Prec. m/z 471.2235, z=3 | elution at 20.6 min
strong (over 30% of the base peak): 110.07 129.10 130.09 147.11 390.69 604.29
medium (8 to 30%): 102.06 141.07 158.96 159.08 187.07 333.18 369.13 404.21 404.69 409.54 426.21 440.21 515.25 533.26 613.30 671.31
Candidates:
  ADVDRNHAEAGEK | 99%
PTMs: none
Calculated mass: 1410.6488 Da
Source protein: tRNA ligase (TRL1, P09880)
Residues: 142-154
Species: Saccharomyces cerevisiae
Annotated peaks: imm E (102.06) | imm H (110.07) | y1-H2O (129.10) | y1-NH3 (130.09) | y1 (147.11) | a2 (159.08) | b2 (187.07) | y3 (333.18) | y4 (404.21) | b7 2+ (404.69) | b8 2+ (440.21) | y5-H2O (515.25) | y5 (533.26) | y6 (604.29) | y11 2+ (613.30) | b6 (671.31)

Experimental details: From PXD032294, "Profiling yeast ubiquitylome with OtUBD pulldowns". The sample was prepared from Saccharomyces cerevisiae. Experimental condition: material: whole cell lysate, affinity pulldown eluate; medium: YPD; time: mid-exponential phase. The proteins had been digested by trypsin. The experiment used Q Exactive as its mass spectrometer.